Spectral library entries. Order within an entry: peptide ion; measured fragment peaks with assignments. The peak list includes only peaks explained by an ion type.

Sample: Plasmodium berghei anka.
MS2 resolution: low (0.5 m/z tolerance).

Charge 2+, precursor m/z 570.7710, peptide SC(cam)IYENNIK
129.13 : 424 y1-H2O
136.12 : 326 imm Y
147.09 : 219 y1
220.16 : 260 a2
248.10 : 875 b2
361.10 : 156 b3
374.22 : 199 y3
488.25 : 335 y4
617.20 : 407 y5
618.20 : 134 y5 iso1
780.27 : 999 y6
781.28 : 392 y6 iso1
893.35 : 586 y7
894.36 : 307 y7 iso1
Est. probability: 99%

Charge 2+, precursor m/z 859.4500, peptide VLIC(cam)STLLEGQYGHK
147.13 : 98 y1
185.17 : 657 a2
195.09 : 137 b2-H2O
213.13 : 999 b2
266.11 : 123 y2-H2O
284.10 : 264 y2
323.21 : 79 y3-H2O
326.17 : 171 b3
341.15 : 242 y3
486.13 : 106 b4
504.21 : 239 y4
671.22 : 72 y6-H2O
672.21 : 108 y6-NH3
689.18 : 580 y6
690.13 : 153 y6 iso1
753.24 : 74 y13^2+
800.25 : 174 y7-H2O
818.19 : 439 y7
819.19 : 141 y7 iso1
913.30 : 77 y8-H2O
931.28 : 611 y8
932.24 : 176 y8 iso1
1044.37 : 426 y9
1045.31 : 116 y9 iso1
1127.43 : 74 y10-H2O
1145.38 : 358 y10
1146.40 : 182 y10 iso1
1214.39 : 117 b11
1232.40 : 664 y11
1233.46 : 174 y11 iso1
1374.39 : 116 y12-H2O
1375.45 : 142 y12-NH3
1392.43 : 627 y12
1393.50 : 205 y12 iso1
1505.49 : 215 y13
1506.46 : 125 y13 iso1
Est. probability: 99%

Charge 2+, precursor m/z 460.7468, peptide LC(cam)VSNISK
129.12 : 999 y1-H2O
147.12 : 692 y1
234.12 : 375 y2
246.18 : 230 a2
274.14 : 340 b2
347.17 : 327 y3
442.12 : 237 b4-H2O
548.25 : 559 y5
647.27 : 542 y6
648.23 : 244 y6 iso1
Est. probability: 99%

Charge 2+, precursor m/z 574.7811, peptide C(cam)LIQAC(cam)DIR
133.06 : 98 a1
175.15 : 136 y1
246.10 : 999 a2
274.11 : 475 b2
288.21 : 473 y2
387.18 : 170 b3
403.17 : 58 y3
563.08 : 102 y4
564.06 : 50 y4 iso1
634.20 : 296 y5
635.22 : 142 y5 iso1
745.20 : 189 y6-NH3
762.23 : 533 y6
763.23 : 155 y6 iso1
833.37 : 51 a7
875.28 : 641 y7
876.23 : 235 y7 iso1
988.35 : 61 y8
Est. probability: 99%